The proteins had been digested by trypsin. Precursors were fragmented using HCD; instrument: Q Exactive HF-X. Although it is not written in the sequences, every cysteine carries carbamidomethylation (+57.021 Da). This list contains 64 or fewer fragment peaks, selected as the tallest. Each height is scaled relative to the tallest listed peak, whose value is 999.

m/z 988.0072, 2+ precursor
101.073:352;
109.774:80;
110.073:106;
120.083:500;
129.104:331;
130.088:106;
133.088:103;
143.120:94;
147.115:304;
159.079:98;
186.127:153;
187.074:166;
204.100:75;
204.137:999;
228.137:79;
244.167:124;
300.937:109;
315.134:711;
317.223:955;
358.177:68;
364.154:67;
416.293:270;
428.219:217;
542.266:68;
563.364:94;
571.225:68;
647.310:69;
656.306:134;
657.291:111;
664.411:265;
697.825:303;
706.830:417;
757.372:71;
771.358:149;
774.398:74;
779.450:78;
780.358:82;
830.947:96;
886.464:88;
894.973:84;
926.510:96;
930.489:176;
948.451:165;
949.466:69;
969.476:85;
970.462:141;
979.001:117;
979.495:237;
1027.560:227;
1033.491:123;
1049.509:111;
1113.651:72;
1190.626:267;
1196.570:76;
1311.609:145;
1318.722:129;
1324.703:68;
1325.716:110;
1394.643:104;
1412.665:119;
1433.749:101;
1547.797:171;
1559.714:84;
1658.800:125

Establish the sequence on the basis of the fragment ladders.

Charge 2+ and m/z 988.0072 put the neutral mass of the precursor at 1974.000 Da.

Here is the y series, read from the C-terminus and starting from water plus a proton (19.018):
y1 147.115: +128.097 = K
y2 204.137: +57.022 = G
y3 317.223: +113.086 = L/I
y4 416.293: +99.070 = V
y5 563.364: +147.071 = F
y6 664.411: +101.047 = T
y8 926.510: +262.099 = perhaps D + F, or M + M (order unknown)
y9 1027.560: +101.050 = T
y10 1190.626: +163.066 = Y
y11 1318.722: +128.096 = K
y12 1433.749: +115.027 = D
y13 1547.797: +114.048 = N
How far from the last y ion to MH+? 427.21 = residues not identified by this step

The b ions, taken from the N-terminus, build up from a proton (1.007):
b ion 187.074: +186.067 = perhaps W, or A + D, or E + G (order unknown)
b ion 315.134: +128.060 = Q
b ion 428.219: +113.085 = L/I
b ion 542.266: +114.047 = N
b ion 657.291: +115.025 = D
b ion 948.451: +291.160 = perhaps K + Y (order unknown)
b ion 1049.509: +101.058 = T
b ion 1196.570: +147.061 = F
b ion 1311.609: +115.039 = D
b ion 1412.665: +101.056 = T
b ion 1559.714: +147.049 = F
b ion 1658.800: +99.086 = V
From the final b ion to the full peptide (MH+, water subtracted): 298.20 = residues not identified by this step

These steps get as far as <186.067>QLNDKYTFDTFVLGK, leaving the gaps open. I and L are not distinguished.

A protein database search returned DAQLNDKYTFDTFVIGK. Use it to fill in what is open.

186.067 = DA (calculated 186.064)
Whole peptide: calculated 1973.973 Da, measured 1974.000.

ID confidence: secure
Ions assigned:
y2+ 204.137
y3+ 317.223
b3+ 315.134
imm. F 120.083
b12++ 706.830
imm. Q 101.073
y1-H2O+ 129.104
y1+ 147.115
b12-H2O++ 697.825
y4+ 416.293
y10+ 1190.626
y6+ 664.411
precursor-NH3++ 979.495
y9+ 1027.560
b4+ 428.219
y16++ 930.489
y13+ 1547.797
b2+ 187.074
b8+ 948.451
y2-H2O+ 186.127
b13-H2O++ 771.358
b11+ 1311.609
b11++ 656.306
y11+ 1318.722
b14+ 1658.800
b12+ 1412.665
precursor-H2O++ 979.001
b6+ 657.291
b9+ 1049.509
y1-NH3+ 130.088
b12-H2O+ 1394.643
y12+ 1433.749
a2+ 159.079
y8+ 926.510
y14++ 830.947
y5+ 563.364
y15-NH3++ 886.464
b13+ 1559.714
y15++ 894.973
b13++ 780.358
int(LN) 228.137
b10+ 1196.570
y13++ 774.398
b5+ 542.266
int(NDK) 358.177
int(TFD) 364.154